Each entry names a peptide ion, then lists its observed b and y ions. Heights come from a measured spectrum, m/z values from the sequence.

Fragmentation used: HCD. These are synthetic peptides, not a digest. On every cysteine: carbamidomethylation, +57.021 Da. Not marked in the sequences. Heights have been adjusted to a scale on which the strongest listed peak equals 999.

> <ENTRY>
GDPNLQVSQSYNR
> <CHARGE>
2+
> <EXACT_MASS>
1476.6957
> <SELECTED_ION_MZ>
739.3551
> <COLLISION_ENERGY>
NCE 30
1305.655|20 y11
1208.602|110 y10
1094.559|310 y9
981.475|889 y8
853.416|819 y7
811.394|20 b8
754.348|999 y6
724.362|120 b7
667.316|140 y5
653.331|869 y11++
625.294|120 b6
539.257|220 y4
497.235|350 b5
452.225|110 y3
384.151|90 b4
289.162|60 y2
270.108|20 b3
175.119|50 y1
173.056|20 b2

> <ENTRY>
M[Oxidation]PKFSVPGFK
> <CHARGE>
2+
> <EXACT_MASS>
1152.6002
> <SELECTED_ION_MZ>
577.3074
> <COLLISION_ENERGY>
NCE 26
1007.502|160 b9
1006.572|140 y9
909.519|370 y8
860.433|170 b8
781.424|769 y7
706.359|380 b6
634.356|290 y6
607.291|30 b5
547.324|60 y5
520.259|80 b4
503.790|190 y9++
455.263|919 y8++
448.255|999 y4
391.216|30 y7++
373.190|90 b3
351.203|80 y3
294.181|120 y2
245.095|180 b2
147.113|310 y1

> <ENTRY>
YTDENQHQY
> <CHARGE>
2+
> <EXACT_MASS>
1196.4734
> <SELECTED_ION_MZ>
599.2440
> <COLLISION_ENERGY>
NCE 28
1034.417|430 y8
1016.407|60 b8
933.370|999 y7
888.348|50 b7
818.343|170 y6
689.300|190 y5
575.257|50 y4
517.712|90 y8++
508.707|120 b8++
467.188|30 y7++
447.199|140 y3
444.678|20 b7++
380.145|70 b3
310.140|40 y2
265.118|380 b2
182.081|30 y1

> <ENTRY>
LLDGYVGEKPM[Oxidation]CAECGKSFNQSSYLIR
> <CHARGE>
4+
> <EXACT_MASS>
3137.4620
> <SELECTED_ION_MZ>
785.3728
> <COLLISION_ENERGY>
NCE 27
1559.763|20 y13
1399.733|20 y12
1289.098|40 y22++
1239.564|120 y21++
1214.616|280 y10
1146.532|60 y19++
1127.584|120 y9
1082.485|460 y18++
1009.133|80 y26+++
988.791|60 b26+++
980.516|240 y8
971.439|999 y25+++
960.441|100 y16++
951.096|320 b25+++
933.096|400 y24+++
914.089|140 y23+++
880.425|40 y15++
866.473|120 y7
859.735|739 y22+++
844.907|40 y14++
826.712|759 y21+++
807.705|40 y20+++
780.385|160 y13++
764.690|140 y19+++
738.414|200 y6
721.992|80 y18+++
700.370|100 y12++
671.859|20 y11++
661.356|40 b6
651.382|100 y5
564.350|40 y4
562.287|100 b5
401.287|60 y3
399.224|80 b4
342.202|200 b3
288.203|40 y2
227.175|480 b2
175.119|180 y1

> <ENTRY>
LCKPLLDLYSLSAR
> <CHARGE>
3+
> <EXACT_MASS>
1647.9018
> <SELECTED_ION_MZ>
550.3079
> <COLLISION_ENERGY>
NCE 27
1247.699|50 y11
1116.612|20 b9
1037.563|20 y9
953.549|200 b8
924.479|110 y8
840.465|270 b7
809.452|100 y7
768.416|130 y13++
725.438|60 b6
696.367|629 y6
688.401|150 y12++
624.353|30 y11++
612.354|40 b5
602.326|20 b10++
558.810|30 b9++
533.304|999 y5
477.278|150 b8++
446.272|260 y4
420.736|200 b7++
402.217|20 b3
363.223|30 b6++
348.687|100 y6++
333.188|220 y3
274.122|110 b2
267.156|20 y5++
246.156|30 y2
175.119|30 y1

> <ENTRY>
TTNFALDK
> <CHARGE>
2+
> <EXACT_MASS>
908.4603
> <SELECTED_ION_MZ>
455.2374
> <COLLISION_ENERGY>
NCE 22
808.420|150 y7
707.372|999 y6
593.329|190 y5
535.251|10 b5
464.214|20 b4
404.714|70 y7++
375.224|50 y3
354.190|20 y6++
317.146|30 b3
262.140|60 y2
203.103|370 b2
147.113|30 y1

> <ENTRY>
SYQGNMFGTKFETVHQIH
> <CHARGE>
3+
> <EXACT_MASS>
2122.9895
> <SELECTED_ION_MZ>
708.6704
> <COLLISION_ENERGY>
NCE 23
1010.505|38 y8
984.967|77 b17++
937.454|826 y16++
928.425|135 b16++
873.425|999 y15++
863.437|19 y7
844.914|96 y14++
795.867|58 b14++
787.893|115 y13++
734.394|77 y6
722.373|192 y12++
648.838|135 y11++
633.347|38 y5
534.278|77 y4
397.219|38 y3
379.161|115 b3
269.161|38 y2
267.643|19 y4++
251.103|288 b2
156.077|307 y1

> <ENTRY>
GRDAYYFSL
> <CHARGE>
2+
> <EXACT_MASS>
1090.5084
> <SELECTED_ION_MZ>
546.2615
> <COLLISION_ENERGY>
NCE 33
960.421|160 b8
873.389|519 b7
726.321|999 b6
563.257|410 b5
480.714|10 b8++
400.194|50 b4
366.202|30 y3
363.664|10 b6++
329.157|40 b3
219.134|649 y2
214.130|20 b2
132.102|350 y1

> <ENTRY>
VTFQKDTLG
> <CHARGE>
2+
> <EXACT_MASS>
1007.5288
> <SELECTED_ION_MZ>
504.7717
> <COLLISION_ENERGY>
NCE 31
909.468|509 y8
820.420|709 b7
808.420|969 y7
719.372|200 b6
661.352|579 y6
533.293|969 y5
404.714|220 y7++
331.179|70 y6++
201.123|999 b2
189.123|210 y2